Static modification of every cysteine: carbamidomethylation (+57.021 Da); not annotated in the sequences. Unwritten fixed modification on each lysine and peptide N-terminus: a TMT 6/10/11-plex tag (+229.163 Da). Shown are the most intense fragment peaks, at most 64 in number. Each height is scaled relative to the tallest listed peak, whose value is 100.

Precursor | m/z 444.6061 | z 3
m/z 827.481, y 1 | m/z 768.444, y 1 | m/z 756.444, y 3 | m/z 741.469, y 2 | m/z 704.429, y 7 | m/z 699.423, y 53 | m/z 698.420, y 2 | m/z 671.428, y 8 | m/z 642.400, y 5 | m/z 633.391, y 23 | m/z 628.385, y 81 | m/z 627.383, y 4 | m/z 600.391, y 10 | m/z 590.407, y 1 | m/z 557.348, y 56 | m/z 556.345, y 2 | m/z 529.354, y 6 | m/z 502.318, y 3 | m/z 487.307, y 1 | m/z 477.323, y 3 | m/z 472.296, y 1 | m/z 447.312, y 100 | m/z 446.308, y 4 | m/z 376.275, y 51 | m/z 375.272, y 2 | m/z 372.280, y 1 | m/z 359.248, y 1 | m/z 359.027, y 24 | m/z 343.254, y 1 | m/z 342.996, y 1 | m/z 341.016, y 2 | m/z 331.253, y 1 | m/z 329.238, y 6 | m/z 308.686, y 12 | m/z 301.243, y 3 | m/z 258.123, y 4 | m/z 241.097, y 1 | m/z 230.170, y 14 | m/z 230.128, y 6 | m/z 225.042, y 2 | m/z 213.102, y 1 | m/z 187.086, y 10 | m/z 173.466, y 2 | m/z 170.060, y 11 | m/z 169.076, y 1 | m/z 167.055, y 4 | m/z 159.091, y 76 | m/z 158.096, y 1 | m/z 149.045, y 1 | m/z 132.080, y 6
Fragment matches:
y1 +K: 376.275
y2 +A: 447.312
y3 +W: 633.391
y4 +A: 704.429
b1 +V: 329.238
b3 +DL: 557.348
b4 +A: 628.385
b5 +A: 699.423
y1-NH3: 359.248
y3-NH3++: 308.686
a1: 301.243
a3: 529.354
a4: 600.391
a5: 671.428
int AW-CO: 230.128
int AW: 258.123
imm W: 159.091
intact tag: 230.170
Peptide: VDLAAWAK - near certain
PTMs: only the fixed ones
Formula: C57[13C]8H104N12[15N]2O15
Calculated mass: 1330.8015 Da
Precursor error: -3.7 ppm
Cleavages seen: 6 of 7
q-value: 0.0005
Source protein: sphingolipid C(9)-methyltransferase (CTHT_0071450, G0SFN1)
Location: 508-515
Residues the ladder does not order: D2-L3

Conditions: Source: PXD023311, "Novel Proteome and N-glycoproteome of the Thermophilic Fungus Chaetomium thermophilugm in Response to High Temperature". The biological material was derived from Thermochaetoides thermophila. The sample: strain: CGMCC 3.17990; material: mycelium; medium: CCM medium; time: 3 days growth; temperature: 30, 50 and 55 °C mixed in one TMT set; fraction: 16. Proteins were cut into peptides with trypsin. Instrument: Q Exactive Plus, HCD.